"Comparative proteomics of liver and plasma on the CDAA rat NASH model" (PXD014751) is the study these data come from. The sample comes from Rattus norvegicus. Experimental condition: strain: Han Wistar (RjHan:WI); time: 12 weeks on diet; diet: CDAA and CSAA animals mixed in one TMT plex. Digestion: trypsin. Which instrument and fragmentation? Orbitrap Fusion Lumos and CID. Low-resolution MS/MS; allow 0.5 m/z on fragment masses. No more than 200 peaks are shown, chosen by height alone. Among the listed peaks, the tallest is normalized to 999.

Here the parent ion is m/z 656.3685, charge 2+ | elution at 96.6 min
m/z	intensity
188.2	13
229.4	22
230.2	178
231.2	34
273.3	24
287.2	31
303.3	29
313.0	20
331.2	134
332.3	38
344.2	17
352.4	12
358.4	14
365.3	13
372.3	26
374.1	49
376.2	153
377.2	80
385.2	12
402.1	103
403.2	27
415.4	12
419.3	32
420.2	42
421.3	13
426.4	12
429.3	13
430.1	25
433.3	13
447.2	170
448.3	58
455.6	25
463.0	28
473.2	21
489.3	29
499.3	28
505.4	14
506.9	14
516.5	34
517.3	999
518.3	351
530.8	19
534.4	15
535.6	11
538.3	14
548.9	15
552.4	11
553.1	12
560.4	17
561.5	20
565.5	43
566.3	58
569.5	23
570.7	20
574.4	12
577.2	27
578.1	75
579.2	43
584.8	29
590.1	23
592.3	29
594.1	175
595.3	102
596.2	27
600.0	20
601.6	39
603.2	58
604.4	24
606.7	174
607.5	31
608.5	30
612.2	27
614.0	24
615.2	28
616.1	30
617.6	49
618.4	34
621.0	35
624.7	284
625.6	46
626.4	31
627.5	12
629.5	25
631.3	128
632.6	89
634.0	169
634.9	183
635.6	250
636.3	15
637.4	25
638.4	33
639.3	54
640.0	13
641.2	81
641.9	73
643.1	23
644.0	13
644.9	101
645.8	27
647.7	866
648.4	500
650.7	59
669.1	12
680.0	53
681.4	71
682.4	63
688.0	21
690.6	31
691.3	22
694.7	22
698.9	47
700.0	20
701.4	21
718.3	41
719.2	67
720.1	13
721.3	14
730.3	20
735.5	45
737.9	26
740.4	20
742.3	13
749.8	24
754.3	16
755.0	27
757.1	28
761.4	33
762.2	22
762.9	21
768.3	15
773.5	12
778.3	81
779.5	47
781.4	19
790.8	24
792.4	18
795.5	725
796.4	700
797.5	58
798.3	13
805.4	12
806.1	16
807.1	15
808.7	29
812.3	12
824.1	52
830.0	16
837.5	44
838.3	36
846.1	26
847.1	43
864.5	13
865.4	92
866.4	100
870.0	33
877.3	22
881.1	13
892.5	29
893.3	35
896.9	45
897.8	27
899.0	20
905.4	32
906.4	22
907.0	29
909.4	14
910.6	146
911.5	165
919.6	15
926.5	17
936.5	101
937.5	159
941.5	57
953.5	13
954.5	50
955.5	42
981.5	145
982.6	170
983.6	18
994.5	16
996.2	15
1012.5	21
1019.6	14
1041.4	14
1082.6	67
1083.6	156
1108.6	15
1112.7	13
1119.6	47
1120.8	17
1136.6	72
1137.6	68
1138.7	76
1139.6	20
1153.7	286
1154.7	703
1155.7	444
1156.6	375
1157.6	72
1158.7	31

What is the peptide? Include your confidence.
(+229.16)-TADNSFAK(+229.16)
Confidence: 0.99

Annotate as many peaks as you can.
a(1) (303.3) | b(1) (331.2) | y(1) (376.2) | b(2) (402.1) | b(2) M+1 (403.2) | y(2) (447.2) | y(2) M+1 (448.3) | a(3) (489.3) | b(3)-H2O (499.3) | b(3) (517.3) | b(3) M+1 (518.3) | b(4) (631.3) | parent-H2O^2 (647.7) | y(4) (681.4) | b(5) (718.3) | y(5)-NH3 (778.3) | y(5) (795.5) | b(6) (865.4) | y(6)-H2O (892.5) | y(6) (910.6) | b(7) (936.5) | y(7) (981.5)

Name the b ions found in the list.
b1, b2, b3, b4, b5, b6 and b7.

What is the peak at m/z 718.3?
The signal at m/z 718.3 corresponds to b(5), namely the first 5 residues (TADNS), charge 1+.